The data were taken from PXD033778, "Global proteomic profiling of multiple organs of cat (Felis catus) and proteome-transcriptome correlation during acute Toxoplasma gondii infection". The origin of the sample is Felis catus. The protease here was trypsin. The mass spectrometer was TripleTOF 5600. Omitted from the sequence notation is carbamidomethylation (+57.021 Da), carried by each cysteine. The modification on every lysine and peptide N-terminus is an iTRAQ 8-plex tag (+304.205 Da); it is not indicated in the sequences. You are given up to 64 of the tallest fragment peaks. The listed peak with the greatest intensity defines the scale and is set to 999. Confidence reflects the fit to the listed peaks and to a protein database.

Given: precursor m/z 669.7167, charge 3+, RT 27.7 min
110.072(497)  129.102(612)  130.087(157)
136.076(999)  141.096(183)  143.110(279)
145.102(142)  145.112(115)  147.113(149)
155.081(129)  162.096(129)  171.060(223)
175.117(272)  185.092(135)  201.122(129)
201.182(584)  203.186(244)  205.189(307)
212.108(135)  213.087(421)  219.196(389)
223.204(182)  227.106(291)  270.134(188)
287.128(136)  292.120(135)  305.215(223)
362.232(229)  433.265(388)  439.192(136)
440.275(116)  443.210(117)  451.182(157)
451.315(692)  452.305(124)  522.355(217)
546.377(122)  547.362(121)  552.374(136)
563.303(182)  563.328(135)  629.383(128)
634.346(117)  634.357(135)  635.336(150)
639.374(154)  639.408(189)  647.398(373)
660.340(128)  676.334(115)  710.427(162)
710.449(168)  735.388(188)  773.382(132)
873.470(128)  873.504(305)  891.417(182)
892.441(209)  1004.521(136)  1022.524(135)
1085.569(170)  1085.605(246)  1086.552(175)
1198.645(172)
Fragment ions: 451.315: y1, 433.265: b1, 647.398: b3, 873.504: b5, 639.408: y3, 1198.645: b8, 1085.569: b7, 710.427: y4, 552.374: y2, 629.383: b3-H2O
Call: QLTPEPDIVASTK (probable)
PTMs: only the fixed ones
Molecular formula: C75[13C]14H151N21[15N]2O28
Mass error: -11.3 ppm
Intensity explained: 19%
Order taken from the database: L2-T3, P4-E5, P6-D7